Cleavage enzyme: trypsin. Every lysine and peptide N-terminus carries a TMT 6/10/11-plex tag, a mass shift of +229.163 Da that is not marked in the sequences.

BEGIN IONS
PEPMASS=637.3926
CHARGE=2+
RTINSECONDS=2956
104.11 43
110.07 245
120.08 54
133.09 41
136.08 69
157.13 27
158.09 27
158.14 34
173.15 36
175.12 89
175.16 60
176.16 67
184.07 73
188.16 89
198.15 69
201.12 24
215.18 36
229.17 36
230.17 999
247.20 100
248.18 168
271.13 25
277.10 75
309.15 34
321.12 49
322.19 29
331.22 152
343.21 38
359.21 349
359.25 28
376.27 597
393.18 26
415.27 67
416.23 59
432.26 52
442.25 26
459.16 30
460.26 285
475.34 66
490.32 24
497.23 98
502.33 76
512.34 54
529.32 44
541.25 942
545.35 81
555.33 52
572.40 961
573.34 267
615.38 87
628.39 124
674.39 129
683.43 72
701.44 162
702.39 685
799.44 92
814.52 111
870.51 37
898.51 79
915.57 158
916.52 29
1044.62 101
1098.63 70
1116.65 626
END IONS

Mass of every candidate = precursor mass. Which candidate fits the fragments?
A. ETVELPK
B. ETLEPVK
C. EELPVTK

(B)

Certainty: secure
Labelled peaks:
mz,ion
230.17,intact tag
572.40,y3
702.39,b4
376.27,y1
359.21,b1
460.26,b2
573.34,b3
701.44,y4
915.57,y6
331.22,a1
674.39,a4
628.39,p-H2O++
814.52,y5
799.44,b5
545.35,a3
898.51,b6
683.43,y4-H2O
475.34,y2
555.33,b3-H2O
432.26,a2
870.51,a6
359.25,y1-NH3
442.25,b2-H2O